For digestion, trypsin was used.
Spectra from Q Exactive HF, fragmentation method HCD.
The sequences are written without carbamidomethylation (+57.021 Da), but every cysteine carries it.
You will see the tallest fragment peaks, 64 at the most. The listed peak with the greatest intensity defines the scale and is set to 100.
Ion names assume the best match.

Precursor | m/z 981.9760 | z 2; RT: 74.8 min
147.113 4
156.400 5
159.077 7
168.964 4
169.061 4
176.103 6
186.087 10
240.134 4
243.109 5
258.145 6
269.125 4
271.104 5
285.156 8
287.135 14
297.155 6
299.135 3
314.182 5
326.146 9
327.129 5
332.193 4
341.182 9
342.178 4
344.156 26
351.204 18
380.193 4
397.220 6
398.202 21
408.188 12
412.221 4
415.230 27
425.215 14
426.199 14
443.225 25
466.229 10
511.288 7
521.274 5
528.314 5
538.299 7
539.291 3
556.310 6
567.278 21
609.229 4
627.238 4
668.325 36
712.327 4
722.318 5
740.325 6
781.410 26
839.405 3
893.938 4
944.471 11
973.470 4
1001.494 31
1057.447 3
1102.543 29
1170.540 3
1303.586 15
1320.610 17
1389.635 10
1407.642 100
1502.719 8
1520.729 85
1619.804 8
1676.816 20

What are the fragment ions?
* 147.113 = y(1)
* 351.204 = y(3)
* 466.229 = y(4)
* 567.278 = y(5)
* 668.325 = y(6)
* 781.410 = y(7)
* 944.471 = y(8)
* 1001.494 = y(9)
* 1102.543 = y(10)
* 1320.610 = y(11)
* 1407.642 = y(12)
* 1520.729 = y(13)
* 1619.804 = y(14)
* 1676.816 = y(15)
* 159.077 = b(2)
* 287.135 = b(3)
* 344.156 = b(4)
* 443.225 = b(5)
* 556.310 = b(6)
* 1303.586 = y(11)-NH3
* 1389.635 = y(12)-H2O
* 1502.719 = y(13)-H2O
* 893.938 = y(16)-H2O 2+
* 269.125 = b(3)-H2O
* 326.146 = b(4)-H2O
* 327.129 = b(4)-NH3
* 425.215 = b(5)-H2O
* 426.199 = b(5)-NH3
* 538.299 = b(6)-H2O
* 415.230 = a(5)
* 528.314 = a(6)
* 973.470 = precursor-NH3 2+
* 186.087 = internal GQ
* 243.109 = internal GQG
* 285.156 = internal QGV
* 342.178 = internal GQGV

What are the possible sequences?
1) TGQGVISW(+31.99)TGYLTTDGFK (strong, 90%)

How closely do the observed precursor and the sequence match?
The error is +0.2 ppm, given a calculated m/z of 981.9758.

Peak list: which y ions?
y1, y3, y4, y5, y6, y7, y8, y9, y10, y11, y12, y13, y14 and y15.

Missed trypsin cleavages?
Missed sites: 0.

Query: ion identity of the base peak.
The ion y(12) gives the peak at m/z 1407.642; it corresponds to the last 12 residues (SWTGYLTTDGFK), charge 1+.